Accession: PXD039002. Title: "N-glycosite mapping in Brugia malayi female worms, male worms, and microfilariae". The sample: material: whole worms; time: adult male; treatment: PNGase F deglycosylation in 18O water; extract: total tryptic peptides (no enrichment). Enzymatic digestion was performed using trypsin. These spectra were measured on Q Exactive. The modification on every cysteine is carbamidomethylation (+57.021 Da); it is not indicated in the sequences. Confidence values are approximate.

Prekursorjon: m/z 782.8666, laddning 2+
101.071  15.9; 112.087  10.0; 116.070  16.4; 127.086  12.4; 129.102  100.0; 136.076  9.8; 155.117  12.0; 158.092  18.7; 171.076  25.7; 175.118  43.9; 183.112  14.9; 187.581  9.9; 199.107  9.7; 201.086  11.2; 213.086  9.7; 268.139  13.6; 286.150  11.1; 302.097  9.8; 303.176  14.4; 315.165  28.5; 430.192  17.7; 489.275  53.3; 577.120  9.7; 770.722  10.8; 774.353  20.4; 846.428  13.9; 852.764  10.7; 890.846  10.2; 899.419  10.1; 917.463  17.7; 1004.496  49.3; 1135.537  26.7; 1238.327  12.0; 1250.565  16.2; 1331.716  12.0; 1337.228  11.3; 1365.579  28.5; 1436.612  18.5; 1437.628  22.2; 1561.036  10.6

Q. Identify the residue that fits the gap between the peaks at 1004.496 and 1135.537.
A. The peaks are 131.041 apart, matching methionine (M) with residue mass 131.040.

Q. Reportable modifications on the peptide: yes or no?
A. No modifications to list.

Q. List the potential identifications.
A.
1. KADDMSAELDSVQR, probability 99%

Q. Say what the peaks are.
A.
ion	m/z
immonium Q	101.071
immonium R-NH3	112.087
y1-NH3+	158.092
y1+	175.118
b2-NH3+	183.112
internal AE	201.086
y2-NH3+	286.150
internal ADD	302.097
y2+	303.176
b3+	315.165
b4+	430.192
y4+	489.275
parent-NH3++	774.353
y7+	846.428
y8+	917.463
y9+	1004.496
y10+	1135.537
y11+	1250.565
y12+	1365.579

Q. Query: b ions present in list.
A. b3 and b4.